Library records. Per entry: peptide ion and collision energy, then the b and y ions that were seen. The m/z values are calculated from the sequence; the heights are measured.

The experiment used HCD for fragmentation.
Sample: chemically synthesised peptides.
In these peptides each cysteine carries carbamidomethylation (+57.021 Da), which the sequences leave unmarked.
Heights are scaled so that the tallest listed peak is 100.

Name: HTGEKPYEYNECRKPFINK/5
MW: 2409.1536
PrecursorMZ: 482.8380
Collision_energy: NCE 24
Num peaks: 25
147.113 21 y1
239.114 37 b2
261.156 13 y2
261.158 13 y4++
277.140 8 b5++
296.135 7 b3
309.684 28 y5++
325.666 14 b6++
354.867 76 y8+++
374.240 10 y3
425.178 37 b4
471.719 28 b8++
490.250 14 y11+++
531.797 16 y8++
533.265 17 y12+++
553.273 47 b5
587.619 37 y13+++
596.319 14 y9++
598.274 21 b14+++
618.361 15 y5
619.970 100 y14+++
674.794 21 b11++
734.872 18 y11++
799.393 15 y12++
880.925 9 y13++

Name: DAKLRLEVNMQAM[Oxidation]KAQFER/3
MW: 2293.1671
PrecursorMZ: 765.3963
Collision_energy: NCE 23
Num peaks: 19
175.119 69 y1
304.162 15 y2
451.230 20 y3
498.750 29 y8++
520.298 32 b9++
579.289 24 y4
585.819 30 b10++
628.300 16 y10++
649.848 47 b11++
650.326 100 y5
685.366 36 b12++
734.855 17 y12++
758.884 42 b13++
778.421 48 y6
822.932 39 b14++
858.450 29 b15++
996.493 40 y8
1039.589 16 b9
1060.535 37 b18++

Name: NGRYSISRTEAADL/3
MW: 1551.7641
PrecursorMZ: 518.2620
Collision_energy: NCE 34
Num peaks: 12
132.102 29 y1
247.129 14 y2
328.173 2 b3
467.746 3 b8++
578.268 3 b5
582.791 27 b10++
618.310 26 b11++
653.829 28 b12++
691.352 3 b6
691.357 3 y12++
711.342 100 b13++
778.384 1 b7

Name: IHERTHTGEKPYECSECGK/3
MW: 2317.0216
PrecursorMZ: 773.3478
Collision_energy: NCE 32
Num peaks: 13
204.134 19 y2
251.150 14 b2
364.165 23 y3
531.260 22 b9++
565.218 18 y9++
595.307 35 b10++
629.266 16 y10++
643.834 14 b11++
740.270 21 y6
869.313 23 y7
1032.376 29 y8
1129.429 100 y9
1189.607 30 b10

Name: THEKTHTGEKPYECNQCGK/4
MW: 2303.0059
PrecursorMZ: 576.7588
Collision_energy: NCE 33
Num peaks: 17
147.113 21 y1
204.134 37 y2
239.114 100 b2
364.165 31 y3
367.683 47 b6++
492.223 26 y4
496.251 44 b4
575.286 22 b10++
578.232 23 y9++
606.266 30 y5
646.293 21 y16+++
689.307 96 y17+++
735.311 51 y12++
766.297 40 y6
785.835 43 y13++
895.340 30 y7
1155.456 47 y9

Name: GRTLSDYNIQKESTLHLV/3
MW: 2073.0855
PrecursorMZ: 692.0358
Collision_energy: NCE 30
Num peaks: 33
118.086 4 y1
214.130 4 b2
231.170 36 y2
368.229 39 y3
397.196 8 b7++
428.262 9 b4
454.217 21 b8++
463.769 15 y8++
481.313 6 y4
510.759 14 b9++
515.294 9 b5
527.798 6 y9++
582.361 6 y5
584.340 8 y10++
630.321 85 b6
641.362 4 y11++
669.393 22 y6
703.357 23 b12++
722.893 16 y12++
746.873 6 b13++
780.407 9 y13++
793.384 42 b7
797.397 21 b14++
798.436 34 y7
853.939 76 b15++
880.465 7 y15++
907.427 100 b8
922.469 44 b16++
926.531 34 y8
1020.511 50 b9
1054.589 21 y9
1148.569 52 b10
1167.673 5 y10

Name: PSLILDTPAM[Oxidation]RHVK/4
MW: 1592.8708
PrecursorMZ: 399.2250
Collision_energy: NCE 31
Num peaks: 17
147.113 48 y1
185.092 31 b2
246.181 11 y2
285.494 11 y7+++
298.176 100 b3
343.692 2 y5++
379.211 11 y6++
411.260 62 b4
427.737 96 y7++
478.261 35 y8++
483.262 3 b13+++
524.344 7 b5
535.774 26 y9++
639.371 16 b6
686.377 4 y5
757.414 7 y6
854.466 7 y7

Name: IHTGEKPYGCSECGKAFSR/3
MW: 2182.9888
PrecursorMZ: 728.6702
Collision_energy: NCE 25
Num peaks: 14
251.150 40 b2
352.198 8 b3
409.219 4 y3
521.243 4 y9++
538.262 4 b5
759.827 16 y13++
760.319 12 b13++
823.874 9 y14++
825.404 6 y7
852.877 4 b15++
916.906 23 y16++
967.430 100 y17++
1258.530 4 y11
1518.646 5 y13

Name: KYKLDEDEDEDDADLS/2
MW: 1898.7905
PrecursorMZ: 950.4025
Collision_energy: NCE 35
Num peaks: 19
106.050 7 y1
219.134 56 y2
292.166 83 b2
420.261 54 b3
511.245 13 b8++
533.345 41 b4
568.759 76 b9++
633.280 20 b10++
648.372 74 b5
690.794 66 b11++
748.307 100 b12++
777.414 42 b6
783.826 25 b13++
841.339 60 b14++
892.441 67 b7
1021.484 42 b8
1136.511 58 b9
1265.553 25 b10
1380.580 12 b11